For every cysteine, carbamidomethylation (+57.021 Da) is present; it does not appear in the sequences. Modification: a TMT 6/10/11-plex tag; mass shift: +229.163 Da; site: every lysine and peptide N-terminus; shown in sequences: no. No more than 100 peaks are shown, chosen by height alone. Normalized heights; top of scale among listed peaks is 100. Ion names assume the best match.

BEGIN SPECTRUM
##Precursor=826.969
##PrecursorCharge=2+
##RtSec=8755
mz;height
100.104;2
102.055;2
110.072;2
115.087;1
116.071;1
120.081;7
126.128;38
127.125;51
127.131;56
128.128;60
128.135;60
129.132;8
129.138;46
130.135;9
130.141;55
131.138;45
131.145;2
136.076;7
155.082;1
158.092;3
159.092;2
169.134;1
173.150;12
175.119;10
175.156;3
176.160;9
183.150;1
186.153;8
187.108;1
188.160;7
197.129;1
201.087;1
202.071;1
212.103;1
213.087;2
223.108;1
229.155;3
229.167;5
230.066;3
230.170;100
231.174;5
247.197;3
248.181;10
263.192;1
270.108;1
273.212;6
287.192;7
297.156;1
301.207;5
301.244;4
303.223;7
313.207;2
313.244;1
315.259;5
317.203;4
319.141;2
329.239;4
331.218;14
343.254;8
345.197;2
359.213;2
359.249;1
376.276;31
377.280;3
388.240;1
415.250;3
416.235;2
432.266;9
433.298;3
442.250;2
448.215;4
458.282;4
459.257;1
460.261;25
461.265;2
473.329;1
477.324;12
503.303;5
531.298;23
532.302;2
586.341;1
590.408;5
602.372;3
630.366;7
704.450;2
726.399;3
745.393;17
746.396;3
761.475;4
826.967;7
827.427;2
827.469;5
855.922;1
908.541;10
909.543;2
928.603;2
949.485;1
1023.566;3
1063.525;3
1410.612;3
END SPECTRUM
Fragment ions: y1+ at 376.276, y2+ at 477.324, y3+ at 590.408, y4+ at 704.450, y5+ at 761.475, y6+ at 908.541, y7+ at 1023.566, b1+ at 331.218, b2+ at 460.261, b3+ at 531.298, b4+ at 630.366, b5+ at 745.393, b7+ at 949.485, b8+ at 1063.525, y1-NH3+ at 359.249, b2-H2O+ at 442.250, a1+ at 303.223, a2+ at 432.266, a3+ at 503.303, a4+ at 602.372, p++ at 826.967, internal FGN at 319.141, imm(E) at 102.055, imm(F) at 120.081, intact tag at 230.170, reporter ion at 126.128, reporter ion at 127.125, reporter ion at 127.131, reporter ion at 128.128, reporter ion at 128.135, reporter ion at 129.132, reporter ion at 129.138, reporter ion at 130.135, reporter ion at 130.141, reporter ion at 131.138, reporter ion at 131.145, intact tag 13C at 231.174, y1+ 13C at 377.280, b2+ 13C at 461.265, b3+ 13C at 532.302, b5+ 13C at 746.396, p++ 13C at 827.469, y6+ 13C at 909.543
Sequence: TEAVDFGNLTK - 99%
PTMs: only the fixed ones
Molecular formula: C68[13C]8H123N15[15N]2O23
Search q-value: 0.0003
Protein match: Chloroplast beta-keto acyl reductase (EMIHUDRAFT_414681, R1BXQ5)
Protein's organism: Emiliania huxleyi
Observed mass: 1651.923 Da

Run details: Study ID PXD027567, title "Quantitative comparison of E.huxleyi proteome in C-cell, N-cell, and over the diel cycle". The analysed material came from Emiliania huxleyi. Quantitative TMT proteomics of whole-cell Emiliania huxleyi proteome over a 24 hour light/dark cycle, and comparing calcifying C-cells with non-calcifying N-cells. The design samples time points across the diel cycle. The sample was digested using trypsin. Note that the data were acquired on Q Exactive HF with HCD fragmentation.